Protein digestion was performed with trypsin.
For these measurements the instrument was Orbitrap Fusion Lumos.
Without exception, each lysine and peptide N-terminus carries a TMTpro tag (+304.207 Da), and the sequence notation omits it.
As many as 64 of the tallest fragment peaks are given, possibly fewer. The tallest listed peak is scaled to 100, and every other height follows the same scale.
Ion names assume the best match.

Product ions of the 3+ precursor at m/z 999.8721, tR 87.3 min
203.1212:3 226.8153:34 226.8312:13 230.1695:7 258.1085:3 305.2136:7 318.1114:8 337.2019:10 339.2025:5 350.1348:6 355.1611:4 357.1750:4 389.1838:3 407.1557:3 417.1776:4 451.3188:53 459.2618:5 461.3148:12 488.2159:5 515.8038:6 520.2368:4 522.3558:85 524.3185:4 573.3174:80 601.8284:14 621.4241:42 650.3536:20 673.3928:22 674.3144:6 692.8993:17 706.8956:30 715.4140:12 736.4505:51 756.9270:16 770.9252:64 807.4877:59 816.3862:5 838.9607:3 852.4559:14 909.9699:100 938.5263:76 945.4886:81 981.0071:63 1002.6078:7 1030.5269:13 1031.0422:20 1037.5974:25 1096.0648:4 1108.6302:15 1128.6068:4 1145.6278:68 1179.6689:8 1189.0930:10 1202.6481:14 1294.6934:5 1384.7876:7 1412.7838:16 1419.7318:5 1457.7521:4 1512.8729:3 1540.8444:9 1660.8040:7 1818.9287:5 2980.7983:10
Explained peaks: [(451.3188, "y1"), (522.3558, "y2"), (621.4241, "y3"), (736.4505, "y4"), (807.4877, "y5"), (938.5263, "y6"), (1037.5974, "y7"), (1108.6302, "y8"), (1179.6689, "y9"), (1294.6934, "y10"), (1457.7521, "y11"), (461.3148, "b1"), (673.3928, "b3"), (337.2019, "b3^2+"), (459.2618, "b5^2+"), (515.8038, "b6^2+"), (1145.6278, "b7"), (573.3174, "b7^2+"), (1202.6481, "b8"), (601.8284, "b8^2+"), (650.3536, "b9^2+"), (1412.7838, "b10"), (706.8956, "b10^2+"), (1540.8444, "b11"), (770.9252, "b11^2+"), (852.4559, "b12^2+"), (1818.9287, "b13"), (909.9699, "b13^2+"), (945.4886, "b14^2+"), (981.0071, "b15^2+"), (1096.0648, "b17^2+"), (1189.0930, "b19^2+"), (1128.6068, "b7-17"), (1384.7876, "a10"), (258.1085, "internal DAA"), (318.1114, "internal MAD"), (339.2025, "internal PLQ"), (350.1348, "internal YDA"), (357.1750, "internal DAAV"), (407.1557, "internal QYD"), (417.1776, "internal MIDG"), (520.2368, "internal LQYD"), (305.2136, "whole tag")]
Peptide: RPDLMIDGPLQYDAAVMADVAK
How sure: 99%
Also possible: -
Chemical formula: C120[13C]14H219N29[15N]4O39S2
Theoretical neutral mass: 2996.5960 Da
Explained intensity: 85%
Precursor neutral mass: 2996.594 Da
Residues whose order the peaks leave open: P2-D3, L4-M5